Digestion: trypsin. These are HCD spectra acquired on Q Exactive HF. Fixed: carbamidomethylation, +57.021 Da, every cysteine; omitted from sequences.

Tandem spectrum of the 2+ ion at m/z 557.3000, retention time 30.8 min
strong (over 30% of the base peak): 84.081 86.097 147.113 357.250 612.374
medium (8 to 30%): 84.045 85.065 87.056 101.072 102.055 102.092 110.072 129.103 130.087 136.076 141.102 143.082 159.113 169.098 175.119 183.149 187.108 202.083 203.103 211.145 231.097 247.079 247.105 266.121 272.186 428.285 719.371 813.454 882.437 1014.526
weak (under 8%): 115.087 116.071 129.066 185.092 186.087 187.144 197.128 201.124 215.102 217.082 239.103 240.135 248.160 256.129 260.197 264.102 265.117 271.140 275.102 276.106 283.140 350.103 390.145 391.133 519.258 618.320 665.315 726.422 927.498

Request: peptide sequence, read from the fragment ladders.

Precursor m/z = 557.3000, charge = 2+, neutral mass = 1112.585 Da.

In the y series, reading runs from the C-terminus and begins at water plus a proton (19.018):
y1 147.113: +128.095 = K
y2 260.197: +113.084 = L/I
y3 357.250: +97.053 = P
y4 428.285: +71.035 = A
y6 612.374: +184.089 = a gap that fits P + S (order open)
y7 726.422: +114.048 = N
y8 813.454: +87.032 = S
y9 927.498: +114.044 = N
y10 1014.526: +87.028 = S
Intact peptide (MH+) less the final y ion: 99.07 = V

Result: VSNSN[184.089 Da]APLK, incomplete where a mass is shown. L stands for leucine or isoleucine, which have the same mass.

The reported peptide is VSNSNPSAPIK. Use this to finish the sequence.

PS weighs 184.085, for the gap of 184.089.
The whole peptide comes to 1112.583 Da, against 1112.585 measured.

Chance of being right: 99%
Matched peaks: K-NH3 immonium 84.081 | L/I immonium 86.097 | N immonium 87.056 | y1-H2O 129.103 | y1-NH3 130.087 | y1 147.113 | a2 159.113 | b2-H2O 169.098 | b2 187.108 | internal PSA 256.129 | y2 260.197 | b3-H2O 283.140 | y3 357.250 | y4 428.285 | y6 612.374 | y7 726.422 | y8 813.454 | y9 927.498 | y10 1014.526